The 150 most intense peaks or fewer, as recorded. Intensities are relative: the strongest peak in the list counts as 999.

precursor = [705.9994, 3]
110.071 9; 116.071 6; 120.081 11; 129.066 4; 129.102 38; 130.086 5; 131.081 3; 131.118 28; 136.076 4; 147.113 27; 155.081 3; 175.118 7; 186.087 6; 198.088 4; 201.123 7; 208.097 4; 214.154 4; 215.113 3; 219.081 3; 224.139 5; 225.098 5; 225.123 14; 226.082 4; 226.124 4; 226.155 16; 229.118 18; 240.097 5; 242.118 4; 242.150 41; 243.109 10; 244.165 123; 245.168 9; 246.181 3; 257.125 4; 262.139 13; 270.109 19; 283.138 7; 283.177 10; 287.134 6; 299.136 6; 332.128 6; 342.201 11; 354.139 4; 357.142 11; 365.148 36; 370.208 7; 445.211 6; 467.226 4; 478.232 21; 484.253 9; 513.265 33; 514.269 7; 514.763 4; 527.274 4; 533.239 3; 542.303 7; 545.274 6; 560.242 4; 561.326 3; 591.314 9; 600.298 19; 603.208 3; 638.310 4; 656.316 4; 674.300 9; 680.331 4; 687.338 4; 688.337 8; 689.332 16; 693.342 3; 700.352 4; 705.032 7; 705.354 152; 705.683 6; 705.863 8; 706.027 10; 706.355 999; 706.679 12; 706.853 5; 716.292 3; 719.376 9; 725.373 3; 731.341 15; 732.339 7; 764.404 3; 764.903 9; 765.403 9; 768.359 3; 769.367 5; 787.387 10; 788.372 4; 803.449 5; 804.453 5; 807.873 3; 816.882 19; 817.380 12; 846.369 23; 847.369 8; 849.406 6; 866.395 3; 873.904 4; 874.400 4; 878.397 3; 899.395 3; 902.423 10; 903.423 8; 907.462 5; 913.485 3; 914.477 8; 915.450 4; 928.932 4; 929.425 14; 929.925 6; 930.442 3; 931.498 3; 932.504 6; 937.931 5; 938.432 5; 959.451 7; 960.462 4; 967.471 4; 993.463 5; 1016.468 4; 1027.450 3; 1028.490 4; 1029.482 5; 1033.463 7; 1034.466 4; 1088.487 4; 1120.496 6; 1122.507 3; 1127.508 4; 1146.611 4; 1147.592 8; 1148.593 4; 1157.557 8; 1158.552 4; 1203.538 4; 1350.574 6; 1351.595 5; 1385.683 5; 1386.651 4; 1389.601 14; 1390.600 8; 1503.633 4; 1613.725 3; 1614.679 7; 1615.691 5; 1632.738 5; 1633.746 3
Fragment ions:
  147.113 y1 +K
  244.165 y2 +P
  513.265 y5 +PGD
  600.298 y6 +S
  731.341 y7 +M
  846.369 y8 +D
  959.451 y9 +L
  1088.487 y10 +E
  1350.574 y12 +FD
  768.359 y14 2+ +GK
  1632.738 y15 +P
  816.882 y15 2+
  873.904 y16 2+ +N
  937.931 y17 2+ +Q
  242.150 b2 +LQ
  370.208 b3 +Q
  484.253 b4 +N
  913.485 b8
  514.763 b9 2+ +D
  1157.557 b10 +E
  1385.683 b12 +LD
  693.342 b12 2+
  129.102 y1-H2O
  130.086 y1-NH3
  226.155 y2-H2O
  807.873 y15-H2O 2+
  928.932 y17-H2O 2+
  929.425 y17-NH3 2+
  993.463 y18-NH3 2+
  224.139 b2-H2O
  225.123 b2-NH3
  467.226 b4-NH3
  214.154 a2
  155.081 int. PG
  201.123 int. LD-CO
  215.113 int. QN-CO
  219.081 int. MS
  229.118 int. LD
  243.109 int. QN
  257.125 int. QQ
  270.109 int. PGD
  283.177 int. PGK
  357.142 int. SPGD
  545.274 int. PGKFD
  120.081 imm F
  245.168 y2 M+1
  514.269 y5 M+1
  732.339 y7 M+1
  817.380 y15 2+ M+1
  847.369 y8 M+1
  874.400 y16 2+ M+1
  929.925 y17-NH3 2+ M+1
  938.432 y17 2+ M+1
  960.462 y9 M+1
  1158.552 b10 M+1
  1633.746 y15 M+1
First choice: LQQNPGKFDELDMSPGDPK
Probability correct: 90%
Modified residues: none; Error: -8.5 ppm; Backbone bonds with an ion: 14 of 18; Measured neutral mass: 2114.976 Da; Stretches of unproven order: L1-Q2, G6-K7, P15-D17

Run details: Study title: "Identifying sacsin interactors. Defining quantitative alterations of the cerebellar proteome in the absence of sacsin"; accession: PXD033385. Species in the dataset: Homo sapiens and Mus musculus. Experimental condition: strain: C57BL/6; material: cerebellum; genotype: wild type; extract: whole tissue lysate (8 M urea); method: Orbitrap Exploris 480. Proteolysis: trypsin. Note that fragmentation was by HCD.